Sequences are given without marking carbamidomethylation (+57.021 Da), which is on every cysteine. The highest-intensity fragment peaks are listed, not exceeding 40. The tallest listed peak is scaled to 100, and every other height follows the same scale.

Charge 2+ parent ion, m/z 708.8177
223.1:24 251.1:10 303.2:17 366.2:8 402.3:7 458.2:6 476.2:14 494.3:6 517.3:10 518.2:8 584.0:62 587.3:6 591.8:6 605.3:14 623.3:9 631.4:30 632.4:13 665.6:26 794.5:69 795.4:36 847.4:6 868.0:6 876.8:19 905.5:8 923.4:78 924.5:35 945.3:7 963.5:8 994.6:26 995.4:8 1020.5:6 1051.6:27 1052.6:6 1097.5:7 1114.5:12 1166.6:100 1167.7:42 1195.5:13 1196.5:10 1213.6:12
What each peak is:
a2	223.1
b2	251.1
y3	303.2
b3	366.2
y4	402.3
b5-H2O	476.2
b5	494.3
y5	517.3
y11 2+	584.0
b6-H2O	605.3
b6	623.3
y6	631.4
y6 13C	632.4
y12 2+	665.6
y7	794.5
y7 13C	795.4
y8-H2O	905.5
y8	923.4
y8 13C	924.5
y9	994.6
y9 13C	995.4
y10	1051.6
y10 13C	1052.6
b10-NH3	1097.5
b10	1114.5
y11	1166.6
y11 13C	1167.7
b11-H2O	1195.5
b11	1213.6
Best hit: SYN(deam)GAEYNDVVGK
Reliability: firm, 99%
Molecular formula: C61H89N15O24
Calculated monoisotopic mass: 1415.6205 Da
Error: +0.3 ppm
Bond coverage: 11 of 12
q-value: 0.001

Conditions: Organism(s): Arabidopsis thaliana. Proteins were proteolysed with trypsin. Acquisition instrument: LTQ Orbitrap Velos. Expect fragment mass errors of up to 0.5 m/z.